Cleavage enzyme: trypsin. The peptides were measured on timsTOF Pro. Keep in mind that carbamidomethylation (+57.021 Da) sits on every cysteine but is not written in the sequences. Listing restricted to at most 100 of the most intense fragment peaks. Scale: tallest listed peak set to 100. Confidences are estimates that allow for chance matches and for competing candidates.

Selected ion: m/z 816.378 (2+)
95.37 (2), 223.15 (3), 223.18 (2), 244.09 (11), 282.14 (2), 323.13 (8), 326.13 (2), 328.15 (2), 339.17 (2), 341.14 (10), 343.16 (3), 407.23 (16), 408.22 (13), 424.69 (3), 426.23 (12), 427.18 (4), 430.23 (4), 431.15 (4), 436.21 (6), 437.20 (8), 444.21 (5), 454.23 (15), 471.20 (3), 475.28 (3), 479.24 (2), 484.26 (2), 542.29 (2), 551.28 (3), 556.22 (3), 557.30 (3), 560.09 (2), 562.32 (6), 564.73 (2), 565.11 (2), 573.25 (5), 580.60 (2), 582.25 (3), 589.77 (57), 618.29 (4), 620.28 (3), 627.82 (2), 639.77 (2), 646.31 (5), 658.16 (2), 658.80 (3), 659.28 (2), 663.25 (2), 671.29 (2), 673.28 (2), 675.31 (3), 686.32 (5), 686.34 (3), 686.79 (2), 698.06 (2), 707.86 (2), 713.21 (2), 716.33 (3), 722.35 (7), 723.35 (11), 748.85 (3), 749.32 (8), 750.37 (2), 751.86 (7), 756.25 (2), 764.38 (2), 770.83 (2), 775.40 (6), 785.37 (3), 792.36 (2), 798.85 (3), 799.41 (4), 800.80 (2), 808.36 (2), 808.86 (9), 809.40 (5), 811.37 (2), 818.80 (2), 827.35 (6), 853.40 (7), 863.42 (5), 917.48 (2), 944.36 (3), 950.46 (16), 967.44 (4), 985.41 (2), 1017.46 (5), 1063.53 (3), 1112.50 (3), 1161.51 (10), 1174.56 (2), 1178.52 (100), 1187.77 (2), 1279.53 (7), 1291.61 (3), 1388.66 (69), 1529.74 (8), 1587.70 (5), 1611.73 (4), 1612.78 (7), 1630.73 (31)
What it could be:
* ENPLPNNMCSSGLAK 99%
Modifications: only the fixed ones | Chemical formula: C66H110N20O24S2 | Backbone bonds with an ion: 10 of 14 | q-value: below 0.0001
Peak assignments:
b2	244.09
b3-H2O	323.13
b3	341.14
a4	426.23
b4-H2O	436.21
b4-NH3	437.20
b4	454.23
y5	475.28
b5	551.28
y6	562.32
y11++	589.77
y12++	646.31
y13-NH3++	686.32
y7	722.35
y14++	751.86
y8	853.40
y9	967.44
y11-NH3	1161.51
y11	1178.52
y12	1291.61
y13	1388.66